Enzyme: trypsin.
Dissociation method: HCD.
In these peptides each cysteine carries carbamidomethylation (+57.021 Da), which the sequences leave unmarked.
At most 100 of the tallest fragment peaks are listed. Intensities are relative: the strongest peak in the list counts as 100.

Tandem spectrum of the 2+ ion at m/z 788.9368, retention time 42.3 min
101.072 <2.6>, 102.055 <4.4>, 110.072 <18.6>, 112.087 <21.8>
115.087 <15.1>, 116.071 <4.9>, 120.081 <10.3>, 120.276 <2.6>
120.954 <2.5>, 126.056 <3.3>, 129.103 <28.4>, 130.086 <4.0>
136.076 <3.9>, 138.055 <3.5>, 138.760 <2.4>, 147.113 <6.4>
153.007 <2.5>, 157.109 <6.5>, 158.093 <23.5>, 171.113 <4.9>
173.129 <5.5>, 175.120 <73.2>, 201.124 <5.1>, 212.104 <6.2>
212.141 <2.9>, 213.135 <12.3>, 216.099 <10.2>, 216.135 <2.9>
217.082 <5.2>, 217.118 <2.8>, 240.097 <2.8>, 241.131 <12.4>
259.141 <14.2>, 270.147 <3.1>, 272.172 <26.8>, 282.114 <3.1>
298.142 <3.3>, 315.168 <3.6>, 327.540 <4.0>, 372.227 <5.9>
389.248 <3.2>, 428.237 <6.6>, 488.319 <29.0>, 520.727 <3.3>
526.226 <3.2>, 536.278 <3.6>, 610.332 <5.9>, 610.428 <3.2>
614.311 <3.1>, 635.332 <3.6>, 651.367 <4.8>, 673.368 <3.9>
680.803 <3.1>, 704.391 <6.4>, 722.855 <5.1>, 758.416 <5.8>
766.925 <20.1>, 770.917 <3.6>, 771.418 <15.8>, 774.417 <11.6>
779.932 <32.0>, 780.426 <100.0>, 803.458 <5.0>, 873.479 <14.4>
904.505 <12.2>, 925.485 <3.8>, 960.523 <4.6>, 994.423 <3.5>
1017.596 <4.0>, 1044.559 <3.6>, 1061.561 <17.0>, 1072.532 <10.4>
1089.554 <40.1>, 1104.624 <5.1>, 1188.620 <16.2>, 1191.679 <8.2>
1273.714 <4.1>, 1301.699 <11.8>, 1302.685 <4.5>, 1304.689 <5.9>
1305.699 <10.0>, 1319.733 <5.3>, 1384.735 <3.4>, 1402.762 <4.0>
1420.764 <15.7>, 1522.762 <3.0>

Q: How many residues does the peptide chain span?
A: Residue count: 14.

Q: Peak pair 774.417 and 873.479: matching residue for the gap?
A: It works out to 99.062, which fits valine (V) (residue mass 99.068).

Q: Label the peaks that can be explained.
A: {"175.120": "y1 +R", "389.248": "y3 +LT", "488.319": "y4 +V", "704.391": "y6 +SE", "803.458": "y7 +V", "904.505": "y8 +T", "1017.596": "y9 +L", "1104.624": "y10 +S", "1191.679": "y11 +S", "1319.733": "y12 +Q", "1420.764": "y13 +T", "673.368": "b6", "774.417": "b7 +T", "873.479": "b8 +V", "960.523": "b9 +S", "1089.554": "b10 +E", "1188.620": "b11 +V", "1301.699": "b12 +L", "651.367": "b12 2+", "1402.762": "b13 +T", "157.109": "y1-H2O", "158.093": "y1-NH3", "259.141": "y2-NH3", "372.227": "y3-NH3", "1302.685": "y12-NH3", "241.131": "b2-NH3", "428.237": "b8-H2O 2+", "1072.532": "b10-NH3", "536.278": "b10-H2O 2+", "1384.735": "b13-H2O", "1061.561": "a10", "1273.714": "a12", "779.932": "p-H2O 2+", "780.426": "p-NH3 2+", "173.129": "internal-SL-CO", "201.124": "internal-SL", "216.099": "internal-QS", "217.082": "internal-SE", "101.072": "imm(Q)", "102.055": "imm(E)", "112.087": "imm(R-NH3)"}

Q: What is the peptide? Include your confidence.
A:
* RTQSSLTVSEVLTR	99%

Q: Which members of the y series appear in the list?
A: y1, y3, y4, y6, y7, y8, y9, y10, y11, y12 and y13.

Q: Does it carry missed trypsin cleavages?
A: 1 missed: after R1.

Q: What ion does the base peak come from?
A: It is p-NH3 2+ at m/z 780.426: the whole peptide after loss of ammonia.